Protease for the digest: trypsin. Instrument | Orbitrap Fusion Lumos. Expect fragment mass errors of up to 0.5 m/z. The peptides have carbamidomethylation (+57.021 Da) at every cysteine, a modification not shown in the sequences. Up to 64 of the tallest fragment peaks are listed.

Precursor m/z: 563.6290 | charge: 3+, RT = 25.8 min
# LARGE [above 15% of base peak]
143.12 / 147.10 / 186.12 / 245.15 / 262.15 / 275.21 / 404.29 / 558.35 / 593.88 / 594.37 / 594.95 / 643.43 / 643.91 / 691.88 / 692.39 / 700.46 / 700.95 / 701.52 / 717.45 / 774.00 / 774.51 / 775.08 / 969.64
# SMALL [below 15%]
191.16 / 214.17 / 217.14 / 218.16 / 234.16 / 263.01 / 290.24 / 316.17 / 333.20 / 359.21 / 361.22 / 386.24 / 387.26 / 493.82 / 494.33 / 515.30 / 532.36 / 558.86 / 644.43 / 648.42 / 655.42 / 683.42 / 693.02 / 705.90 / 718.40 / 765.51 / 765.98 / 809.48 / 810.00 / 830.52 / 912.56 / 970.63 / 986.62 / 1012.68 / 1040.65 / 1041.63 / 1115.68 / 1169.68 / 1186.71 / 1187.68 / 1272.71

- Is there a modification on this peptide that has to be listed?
  Nope.

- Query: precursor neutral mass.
  It comes to 1687.865 Da, via (m/z − 1.00728) × 3.

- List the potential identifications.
  AAFNVAERLGQQEGAK
Probability: 0.99
Also possible: none in contention

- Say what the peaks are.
  143.12  b2
147.10  y1
218.16  y2
262.15  a3
275.21  y3
290.24  b3
359.21  y7^2
386.24  b4-H2O or y4-H2O
387.26  b4-NH3 or y4-NH3
404.29  y4 or b4
493.82  y9^2
515.30  b10^2 or y5-NH3
532.36  y5
558.35  y10^2
593.88  y11^2
643.43  y12^2 or b12^2
700.46  y13^2
717.45  y7
718.40  y7 M+1
774.00  y14^2
809.48  y15^2
830.52  y8
986.62  y9
1115.68  y10
1169.68  y11-NH3
1186.71  y11
1187.68  y11 M+1